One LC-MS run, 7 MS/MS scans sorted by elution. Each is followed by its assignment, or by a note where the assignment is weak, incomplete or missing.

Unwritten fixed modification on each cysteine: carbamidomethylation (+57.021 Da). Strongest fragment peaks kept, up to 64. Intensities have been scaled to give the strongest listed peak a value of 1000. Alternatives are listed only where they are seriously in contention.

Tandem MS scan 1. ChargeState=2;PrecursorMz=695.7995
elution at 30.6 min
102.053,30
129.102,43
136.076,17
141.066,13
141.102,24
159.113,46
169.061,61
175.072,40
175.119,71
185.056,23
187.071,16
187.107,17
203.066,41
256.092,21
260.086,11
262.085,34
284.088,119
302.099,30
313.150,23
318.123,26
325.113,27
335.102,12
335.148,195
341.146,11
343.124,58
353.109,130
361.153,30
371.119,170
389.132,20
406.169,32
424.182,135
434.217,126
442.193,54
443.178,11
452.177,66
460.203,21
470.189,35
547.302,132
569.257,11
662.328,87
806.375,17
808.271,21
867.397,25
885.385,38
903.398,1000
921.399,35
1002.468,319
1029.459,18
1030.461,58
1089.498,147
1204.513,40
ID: EGDSVD[Dehydrated]GSDLVCR [strong, 85%]
Mass error: +1.0 ppm
Explained intensity: 74%
Bonds covered: 10 of 12
Organism: Sordaria macrospora
Observed mass: 1389.584 Da
Annotated peaks:
102.053,30 (unassigned)
129.102,43 (unassigned)
136.076,17 (unassigned)
141.066,13 (unassigned)
141.102,24 (unassigned)
159.113,46 (int(SV-CO))
169.061,61 (b2-H2O)
175.072,40 (int(DS-CO))
175.119,71 (y1)
185.056,23 (int(DS-H2O))
187.071,16 (b2)
187.107,17 (int(SV))
203.066,41 (int(DS))
256.092,21 (unassigned)
260.086,11 (int(GDS))
262.085,34 (unassigned)
284.088,119 (b3-H2O)
302.099,30 (b3)
313.150,23 (unassigned)
318.123,26 (y2-NH3)
325.113,27 (unassigned)
335.102,12 (unassigned)
335.148,195 (y2)
341.146,11 (int(SVD[Dehydrated]G))
343.124,58 (unassigned)
353.109,130 (unassigned)
361.153,30 (unassigned)
371.119,170 (b4-H2O)
389.132,20 (b4)
406.169,32 (unassigned)
424.182,135 (unassigned)
434.217,126 (y3)
442.193,54 (unassigned)
443.178,11 (unassigned)
452.177,66 (unassigned)
460.203,21 (unassigned)
470.189,35 (b5-H2O)
547.302,132 (y4)
569.257,11 (unassigned)
662.328,87 (y5)
806.375,17 (y7)
808.271,21 (unassigned)
867.397,25 (unassigned)
885.385,38 (y8-H2O)
903.398,1000 (y8)
921.399,35 (unassigned)
1002.468,319 (y9)
1029.459,18 (unassigned)
1030.461,58 (unassigned)
1089.498,147 (y10)
1204.513,40 (unassigned)

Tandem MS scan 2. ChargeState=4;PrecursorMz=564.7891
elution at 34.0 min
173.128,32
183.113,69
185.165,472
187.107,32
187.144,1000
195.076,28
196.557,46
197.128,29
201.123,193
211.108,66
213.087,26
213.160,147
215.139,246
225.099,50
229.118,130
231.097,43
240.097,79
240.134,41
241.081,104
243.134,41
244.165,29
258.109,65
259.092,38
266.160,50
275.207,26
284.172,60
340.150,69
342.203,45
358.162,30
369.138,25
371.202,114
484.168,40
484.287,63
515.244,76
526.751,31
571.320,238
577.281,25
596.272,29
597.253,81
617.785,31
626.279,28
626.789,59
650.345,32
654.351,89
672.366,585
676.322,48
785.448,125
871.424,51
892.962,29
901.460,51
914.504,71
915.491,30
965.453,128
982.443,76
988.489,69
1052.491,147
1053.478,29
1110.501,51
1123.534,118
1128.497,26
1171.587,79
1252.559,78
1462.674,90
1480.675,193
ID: TLEQEN[Deamidated]LQKEQEITSLSHK [weak, 60%]; alternatively TLEQENLQ[Deamidated]KEQEITSLSHK [very weak, 25%]; alternatively TLEQ[Deamidated]ENLQKEQEITSLSHK [very weak, 10%]
Organism: Sordaria macrospora
Observed mass: 2255.127 Da
Annotated peaks under the best match:
173.128,32 (int(SL-CO))
183.113,69 (int(SL-H2O))
185.165,472 (unassigned)
187.107,32 (unassigned)
187.144,1000 (a2)
195.076,28 (unassigned)
196.557,46 (unassigned)
197.128,29 (b2-H2O)
201.123,193 (int(SL))
211.108,66 (unassigned)
213.087,26 (unassigned)
213.160,147 (unassigned)
215.139,246 (b2)
225.099,50 (int(SH))
229.118,130 (int(N[Deamidated]L))
231.097,43 (unassigned)
240.097,79 (int(EQ-H2O))
240.134,41 (unassigned)
241.081,104 (unassigned)
243.134,41 (int(LE))
244.165,29 (unassigned)
258.109,65 (int(EQ))
259.092,38 (unassigned)
266.160,50 (y2-H2O)
275.207,26 (unassigned)
284.172,60 (y2)
340.150,69 (int(EN[Deamidated]L-H2O))
342.203,45 (unassigned)
358.162,30 (int(EN[Deamidated]L))
369.138,25 (unassigned)
371.202,114 (y3)
484.168,40 (unassigned)
484.287,63 (y4)
515.244,76 (int(KEQE))
526.751,31 (unassigned)
571.320,238 (y5)
577.281,25 (unassigned)
596.272,29 (unassigned)
597.253,81 (unassigned)
617.785,31 (unassigned)
626.279,28 (unassigned)
626.789,59 (unassigned)
650.345,32 (y11(2+))
654.351,89 (y6-H2O)
672.366,585 (y6)
676.322,48 (unassigned)
785.448,125 (y7)
871.424,51 (unassigned)
892.962,29 (y15(2+))
901.460,51 (unassigned)
914.504,71 (y8)
915.491,30 (unassigned)
965.453,128 (unassigned)
982.443,76 (unassigned)
988.489,69 (unassigned)
1052.491,147 (unassigned)
1053.478,29 (unassigned)
1110.501,51 (unassigned)
1123.534,118 (unassigned)
1128.497,26 (unassigned)
1171.587,79 (y10)
1252.559,78 (unassigned)
1462.674,90 (unassigned)
1480.675,193 (unassigned)

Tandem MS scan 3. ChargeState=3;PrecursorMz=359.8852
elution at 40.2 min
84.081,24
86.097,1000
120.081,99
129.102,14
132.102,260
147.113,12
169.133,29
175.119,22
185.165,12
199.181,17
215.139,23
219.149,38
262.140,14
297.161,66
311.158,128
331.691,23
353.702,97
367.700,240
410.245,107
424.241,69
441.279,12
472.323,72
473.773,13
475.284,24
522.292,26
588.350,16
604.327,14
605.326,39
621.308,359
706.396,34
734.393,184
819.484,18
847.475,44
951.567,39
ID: TERPHLIVL [strong, 95%]
Mass error: -0.4 ppm
Explained intensity: 74%
Bonds covered: 4 of 8
Organism: Sordaria macrospora
Observed mass: 1076.634 Da
Cleavage: one end was not made by the enzyme
Annotated peaks:
84.081,24 (unassigned)
86.097,1000 (immonium L/I)
120.081,99 (unassigned)
129.102,14 (unassigned)
132.102,260 (y1)
147.113,12 (unassigned)
169.133,29 (unassigned)
175.119,22 (unassigned)
185.165,12 (unassigned)
199.181,17 (unassigned)
215.139,23 (unassigned)
219.149,38 (unassigned)
262.140,14 (unassigned)
297.161,66 (unassigned)
311.158,128 (b5(2+))
331.691,23 (unassigned)
353.702,97 (unassigned)
367.700,240 (b6(2+))
410.245,107 (unassigned)
424.241,69 (b7(2+))
441.279,12 (unassigned)
472.323,72 (unassigned)
473.773,13 (b8(2+))
475.284,24 (unassigned)
522.292,26 (unassigned)
588.350,16 (unassigned)
604.327,14 (unassigned)
605.326,39 (unassigned)
621.308,359 (b5)
706.396,34 (a6)
734.393,184 (b6)
819.484,18 (a7)
847.475,44 (b7)
951.567,39 (unassigned)

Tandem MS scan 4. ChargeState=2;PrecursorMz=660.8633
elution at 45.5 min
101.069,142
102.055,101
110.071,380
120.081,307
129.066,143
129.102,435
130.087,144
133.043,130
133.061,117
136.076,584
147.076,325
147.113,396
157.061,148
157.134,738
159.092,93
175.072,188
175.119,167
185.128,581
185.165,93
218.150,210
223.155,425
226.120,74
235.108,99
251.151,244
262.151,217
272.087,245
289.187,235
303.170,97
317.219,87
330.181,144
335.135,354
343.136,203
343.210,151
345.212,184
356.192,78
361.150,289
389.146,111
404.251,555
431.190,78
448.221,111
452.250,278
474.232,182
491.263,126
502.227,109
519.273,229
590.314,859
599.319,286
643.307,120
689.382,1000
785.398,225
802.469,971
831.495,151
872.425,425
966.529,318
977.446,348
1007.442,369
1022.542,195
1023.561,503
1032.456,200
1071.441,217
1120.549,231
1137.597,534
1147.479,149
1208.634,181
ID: LANGYLVADSGLK [very strong, 99%]
Mass error: +2.7 ppm
Explained intensity: 42%
Bonds covered: 10 of 12
Organism: Sordaria macrospora
Observed mass: 1319.712 Da
Cleavage: one end was not made by the enzyme
Annotated peaks:
101.069,142 (unassigned)
102.055,101 (unassigned)
110.071,380 (unassigned)
120.081,307 (unassigned)
129.066,143 (unassigned)
129.102,435 (y1-H2O)
130.087,144 (y1-NH3)
133.043,130 (unassigned)
133.061,117 (unassigned)
136.076,584 (immonium Y)
147.076,325 (unassigned)
147.113,396 (y1)
157.061,148 (unassigned)
157.134,738 (a2)
159.092,93 (unassigned)
175.072,188 (unassigned)
175.119,167 (unassigned)
185.128,581 (b2)
185.165,93 (unassigned)
218.150,210 (unassigned)
223.155,425 (unassigned)
226.120,74 (unassigned)
235.108,99 (unassigned)
251.151,244 (unassigned)
262.151,217 (unassigned)
272.087,245 (unassigned)
289.187,235 (unassigned)
303.170,97 (unassigned)
317.219,87 (y3)
330.181,144 (unassigned)
335.135,354 (int(NGY))
343.136,203 (unassigned)
343.210,151 (unassigned)
345.212,184 (unassigned)
356.192,78 (b4)
361.150,289 (unassigned)
389.146,111 (unassigned)
404.251,555 (y4)
431.190,78 (unassigned)
448.221,111 (int(NGYL))
452.250,278 (unassigned)
474.232,182 (unassigned)
491.263,126 (unassigned)
502.227,109 (b5-NH3)
519.273,229 (y5)
590.314,859 (y6)
599.319,286 (unassigned)
643.307,120 (unassigned)
689.382,1000 (y7)
785.398,225 (unassigned)
802.469,971 (y8)
831.495,151 (unassigned)
872.425,425 (unassigned)
966.529,318 (unassigned)
977.446,348 (unassigned)
1007.442,369 (unassigned)
1022.542,195 (y10)
1023.561,503 (unassigned)
1032.456,200 (unassigned)
1071.441,217 (unassigned)
1120.549,231 (unassigned)
1137.597,534 (unassigned)
1147.479,149 (unassigned)
1208.634,181 (unassigned)

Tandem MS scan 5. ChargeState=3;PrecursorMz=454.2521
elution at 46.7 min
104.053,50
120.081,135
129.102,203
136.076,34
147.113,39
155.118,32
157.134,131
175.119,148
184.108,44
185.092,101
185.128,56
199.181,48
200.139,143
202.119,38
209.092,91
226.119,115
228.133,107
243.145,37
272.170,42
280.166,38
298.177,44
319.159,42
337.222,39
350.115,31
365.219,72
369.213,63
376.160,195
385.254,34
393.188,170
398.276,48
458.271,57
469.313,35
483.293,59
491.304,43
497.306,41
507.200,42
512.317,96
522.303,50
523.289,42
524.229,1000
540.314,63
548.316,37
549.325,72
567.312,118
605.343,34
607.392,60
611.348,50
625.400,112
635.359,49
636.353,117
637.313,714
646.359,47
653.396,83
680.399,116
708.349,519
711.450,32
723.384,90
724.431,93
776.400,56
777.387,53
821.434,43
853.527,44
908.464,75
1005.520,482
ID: LNKPSIALMW[Dioxidation]R [strong, 90%]
Mass error: +0.9 ppm
Explained intensity: 70%
Bonds covered: 9 of 10
Organism: Sordaria macrospora
Observed mass: 1359.734 Da
Annotated peaks:
104.053,50 (immonium M)
120.081,135 (unassigned)
129.102,203 (unassigned)
136.076,34 (unassigned)
147.113,39 (unassigned)
155.118,32 (unassigned)
157.134,131 (int(IA-CO))
175.119,148 (y1)
184.108,44 (unassigned)
185.092,101 (int(PS))
185.128,56 (int(IA))
199.181,48 (unassigned)
200.139,143 (a2)
202.119,38 (unassigned)
209.092,91 (unassigned)
226.119,115 (unassigned)
228.133,107 (b2)
243.145,37 (int(NK))
272.170,42 (unassigned)
280.166,38 (int(PSI-H2O))
298.177,44 (int(PSI))
319.159,42 (y4(2+))
337.222,39 (unassigned)
350.115,31 (int(MW[Dioxidation]))
365.219,72 (unassigned)
369.213,63 (int(PSIA))
376.160,195 (y2-NH3)
385.254,34 (unassigned)
393.188,170 (y2)
398.276,48 (unassigned)
458.271,57 (unassigned)
469.313,35 (unassigned)
483.293,59 (unassigned)
491.304,43 (unassigned)
497.306,41 (unassigned)
507.200,42 (y3-NH3)
512.317,96 (a5)
522.303,50 (b5-H2O)
523.289,42 (b5-NH3)
524.229,1000 (y3)
540.314,63 (b5)
548.316,37 (unassigned)
549.325,72 (unassigned)
567.312,118 (y9(2+))
605.343,34 (unassigned)
607.392,60 (unassigned)
611.348,50 (unassigned)
625.400,112 (a6)
635.359,49 (unassigned)
636.353,117 (unassigned)
637.313,714 (y4)
646.359,47 (unassigned)
653.396,83 (b6)
680.399,116 (unassigned)
708.349,519 (y5)
711.450,32 (unassigned)
723.384,90 (unassigned)
724.431,93 (b7)
776.400,56 (unassigned)
777.387,53 (unassigned)
821.434,43 (y6)
853.527,44 (unassigned)
908.464,75 (y7)
1005.520,482 (y8)

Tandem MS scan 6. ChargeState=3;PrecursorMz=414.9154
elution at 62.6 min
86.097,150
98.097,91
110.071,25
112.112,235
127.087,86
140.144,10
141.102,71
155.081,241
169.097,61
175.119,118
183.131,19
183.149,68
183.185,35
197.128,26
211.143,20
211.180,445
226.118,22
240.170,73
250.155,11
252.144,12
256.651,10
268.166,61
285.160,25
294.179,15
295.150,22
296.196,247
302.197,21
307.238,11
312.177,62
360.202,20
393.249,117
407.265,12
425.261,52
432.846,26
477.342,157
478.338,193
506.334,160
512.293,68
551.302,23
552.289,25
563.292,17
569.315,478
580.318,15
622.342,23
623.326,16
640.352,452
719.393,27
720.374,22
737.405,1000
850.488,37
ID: [Delta:H(2)C(2)]-VLGPLPAGSLHR [strong, 90%]
Mass error: -0.1 ppm
Explained intensity: 87%
Bonds covered: 9 of 11
Organism: Sordaria macrospora
Observed mass: 1241.724 Da
Annotated peaks:
86.097,150 (immonium L/I)
98.097,91 (a1)
110.071,25 (immonium H)
112.112,235 (unassigned)
127.087,86 (int(GP-CO))
140.144,10 (unassigned)
141.102,71 (int(PA-CO))
155.081,241 (int(GP))
169.097,61 (int(PA))
175.119,118 (y1)
183.131,19 (unassigned)
183.149,68 (int(PL-CO))
183.185,35 (unassigned)
197.128,26 (unassigned)
211.143,20 (int(PL))
211.180,445 (a2)
226.118,22 (int(PAG))
240.170,73 (unassigned)
250.155,11 (unassigned)
252.144,12 (unassigned)
256.651,10 (y4(2+))
268.166,61 (int(LGP))
285.160,25 (y5(2+))
294.179,15 (unassigned)
295.150,22 (y2-NH3)
296.196,247 (b3)
302.197,21 (unassigned)
307.238,11 (unassigned)
312.177,62 (y2)
360.202,20 (y7-H2O(2+))
393.249,117 (b4)
407.265,12 (unassigned)
425.261,52 (y3)
432.846,26 (unassigned)
477.342,157 (unassigned)
478.338,193 (a5)
506.334,160 (b5)
512.293,68 (y4)
551.302,23 (y5-H2O)
552.289,25 (y5-NH3)
563.292,17 (int(PAGSLH))
569.315,478 (y5)
580.318,15 (unassigned)
622.342,23 (y6-H2O)
623.326,16 (y6-NH3)
640.352,452 (y6)
719.393,27 (y7-H2O)
720.374,22 (y7-NH3)
737.405,1000 (y7)
850.488,37 (y8)

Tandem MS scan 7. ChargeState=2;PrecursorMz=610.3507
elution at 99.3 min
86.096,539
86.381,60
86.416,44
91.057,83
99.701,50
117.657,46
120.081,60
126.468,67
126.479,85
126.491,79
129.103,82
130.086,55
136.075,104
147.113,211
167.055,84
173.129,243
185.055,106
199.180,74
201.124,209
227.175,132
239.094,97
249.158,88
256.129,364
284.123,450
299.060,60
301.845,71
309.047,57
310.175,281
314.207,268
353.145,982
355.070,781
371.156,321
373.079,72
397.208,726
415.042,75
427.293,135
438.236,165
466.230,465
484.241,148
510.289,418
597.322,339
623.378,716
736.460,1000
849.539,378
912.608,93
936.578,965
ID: SN[Ammonia-loss]VSLLLLSYK [moderate, 70%]
Observed mass: 1218.687 Da
Annotated peaks:
86.096,539 (immonium L/I)
86.381,60 (unassigned)
86.416,44 (unassigned)
91.057,83 (unassigned)
99.701,50 (unassigned)
117.657,46 (unassigned)
120.081,60 (unassigned)
126.468,67 (unassigned)
126.479,85 (unassigned)
126.491,79 (unassigned)
129.103,82 (y1-H2O)
130.086,55 (y1-NH3)
136.075,104 (immonium Y)
147.113,211 (y1)
167.055,84 (unassigned)
173.129,243 (int(SL-CO))
185.055,106 (b2)
199.180,74 (int(LL-CO))
201.124,209 (int(SL))
227.175,132 (int(LL))
239.094,97 (unassigned)
249.158,88 (unassigned)
256.129,364 (a3)
284.123,450 (b3)
299.060,60 (unassigned)
301.845,71 (unassigned)
309.047,57 (unassigned)
310.175,281 (y2)
314.207,268 (int(SLL))
353.145,982 (b4-H2O)
355.070,781 (unassigned)
371.156,321 (b4)
373.079,72 (unassigned)
397.208,726 (y3)
415.042,75 (unassigned)
427.293,135 (int(SLLL))
438.236,165 (unassigned)
466.230,465 (b5-H2O)
484.241,148 (b5)
510.289,418 (y4)
597.322,339 (b6)
623.378,716 (y5)
736.460,1000 (y6)
849.539,378 (y7)
912.608,93 (unassigned)
936.578,965 (y8)

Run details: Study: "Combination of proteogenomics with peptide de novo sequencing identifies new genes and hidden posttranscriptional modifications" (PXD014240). Species: Sordaria macrospora. Sample conditions: strain: R19027 (wild type); genotype: wild type; genome: PRJNA391581; material: mycelium; time: 7 days; medium: BMM liquid medium; method: trypsin digestion, pH 8. Digestion protease: trypsin.